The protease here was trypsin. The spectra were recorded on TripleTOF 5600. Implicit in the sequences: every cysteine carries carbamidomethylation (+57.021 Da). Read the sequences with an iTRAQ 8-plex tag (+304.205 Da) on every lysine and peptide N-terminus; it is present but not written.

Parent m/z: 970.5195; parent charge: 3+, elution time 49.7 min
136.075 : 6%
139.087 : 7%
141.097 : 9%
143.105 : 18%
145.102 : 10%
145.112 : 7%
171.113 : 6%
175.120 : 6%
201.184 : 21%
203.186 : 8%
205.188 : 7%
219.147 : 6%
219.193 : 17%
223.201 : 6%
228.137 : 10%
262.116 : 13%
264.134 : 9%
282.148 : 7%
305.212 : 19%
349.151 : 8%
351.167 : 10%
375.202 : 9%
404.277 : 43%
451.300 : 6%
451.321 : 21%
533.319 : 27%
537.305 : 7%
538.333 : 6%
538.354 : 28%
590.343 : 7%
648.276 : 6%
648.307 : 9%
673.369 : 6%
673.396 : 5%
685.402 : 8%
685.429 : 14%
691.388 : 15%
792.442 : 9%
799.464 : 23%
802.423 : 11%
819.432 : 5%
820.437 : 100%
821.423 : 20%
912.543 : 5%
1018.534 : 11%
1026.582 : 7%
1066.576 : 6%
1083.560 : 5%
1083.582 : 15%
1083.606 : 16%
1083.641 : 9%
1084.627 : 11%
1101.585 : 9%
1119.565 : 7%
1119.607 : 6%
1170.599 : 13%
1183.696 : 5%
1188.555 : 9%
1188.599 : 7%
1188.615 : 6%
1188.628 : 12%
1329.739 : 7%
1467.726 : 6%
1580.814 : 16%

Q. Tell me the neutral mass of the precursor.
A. With 1.00728 as the proton mass, (m/z − 1.00728) × 3 = 2908.537 Da.

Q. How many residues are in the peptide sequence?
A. Residue count: 21.

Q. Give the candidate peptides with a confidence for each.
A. VEGTEPTTSFNLFVGNLNFSK
Confidence in the match: 99%

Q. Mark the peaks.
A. 820.437 b(5), 404.277 b(1), 538.354 y(2), 533.319 b(2), 799.464 y(4), 451.321 y(1), 305.212 cleaved tag, 1083.606 y(7), 1580.814 b(12), 691.388 b(4), 685.429 y(3), 262.116 int FN, 802.423 b(5)-H2O, 1018.534 b(7), 792.442 a(5), 375.202 int FNL, 1101.585 b(8)-H2O, 349.151 int SFN, 1188.599 b(9)-H2O, 1119.565 b(8), 1329.739 y(9), 590.343 b(3), 1026.582 y(6), 1066.576 y(7)-NH3, 673.369 b(4)-H2O, 1467.726 b(11), 912.543 y(5)